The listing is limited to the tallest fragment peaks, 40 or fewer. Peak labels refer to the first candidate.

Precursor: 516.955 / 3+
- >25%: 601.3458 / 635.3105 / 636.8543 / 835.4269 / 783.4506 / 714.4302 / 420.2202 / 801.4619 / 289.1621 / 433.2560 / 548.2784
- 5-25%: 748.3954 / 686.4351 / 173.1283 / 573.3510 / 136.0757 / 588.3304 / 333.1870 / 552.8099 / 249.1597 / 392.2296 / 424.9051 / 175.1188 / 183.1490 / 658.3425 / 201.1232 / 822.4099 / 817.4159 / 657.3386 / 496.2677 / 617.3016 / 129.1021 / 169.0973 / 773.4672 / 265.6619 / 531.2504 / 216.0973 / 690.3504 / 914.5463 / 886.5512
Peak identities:
m/z 175.1188: y1 +R
m/z 333.1870: y3 +GT
m/z 420.2202: y4 +S
m/z 548.2784: y5 +Q
m/z 635.3105: y6 +S
m/z 748.3954: y7 +L
m/z 835.4269: y8 +S
m/z 433.2560: b3 +RIY
m/z 601.3458: b5 +PA
m/z 714.4302: b6 +I
m/z 801.4619: b7 +S
m/z 914.5463: b8 +L
m/z 531.2504: y5-17
m/z 617.3016: y6-18
m/z 817.4159: y8-18
m/z 783.4506: b7-18
m/z 392.2296: b7-18^2+
m/z 573.3510: a5
m/z 686.4351: a6
m/z 773.4672: a7
m/z 886.5512: a8
m/z 169.0973: internal PA
m/z 173.1283: internal IS-28
m/z 201.1232: internal IS
m/z 216.0973: internal SQ
m/z 136.0757: imm Y
Candidate: RIYPAISLSQSGTR
Probability: 99%
Alternative assignments: -
Elemental formula: C67H113N21O21
Explained intensity: 76%
Bonds covered: 9 of 13
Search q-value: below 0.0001
Protein match: Transcription termination factor Rho (rho, B2UR37)
Residues: 409-422
Neutral mass: 1547.843 Da
Residues the ladder does not order: R1-Y3, P4-A5, G12-T13

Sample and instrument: The sample originates from Akkermansia muciniphila ATCC BAA-835. Recorded for this sample: strain: MucT (ATCC BAA-835); material: cells; medium: basal medium; treatment: vehicle control; time: 21 h. Proteins were subjected to digestion with trypsin. Measured on Orbitrap Exploris 480 (HCD).